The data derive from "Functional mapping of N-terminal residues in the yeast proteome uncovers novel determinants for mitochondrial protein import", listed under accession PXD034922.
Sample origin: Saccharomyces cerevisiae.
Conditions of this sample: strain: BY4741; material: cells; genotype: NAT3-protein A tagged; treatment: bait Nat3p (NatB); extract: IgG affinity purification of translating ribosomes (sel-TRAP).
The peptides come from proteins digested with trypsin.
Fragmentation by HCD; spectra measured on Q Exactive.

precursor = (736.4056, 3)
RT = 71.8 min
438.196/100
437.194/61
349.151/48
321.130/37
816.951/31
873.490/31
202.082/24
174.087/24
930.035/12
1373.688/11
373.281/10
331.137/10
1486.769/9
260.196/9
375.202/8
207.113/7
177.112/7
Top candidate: NSFLLNEYLSRPITADLLK
Certainty: 90%
Modifications: none
Calculated monoisotopic mass: 2206.1998 Da
Mass error: -2.2 ppm
Share of listed intensity explained: 45%
Cleavages seen: 6 of 18
Source protein: Histone transcription regulator 3 (HIR3, P47171)
Taxon: Saccharomyces cerevisiae
Stretches of unproven order: N1-S2, N6-D16, L18-K19
Ions assigned: b_3 (349.15); y_14 2+ (816.95); y_15 2+ (873.49); b_2 (202.08); a_2 (174.09); y_16 2+ (930.04); y_3 (373.28); b_3-H2O (331.14); y_2 (260.20)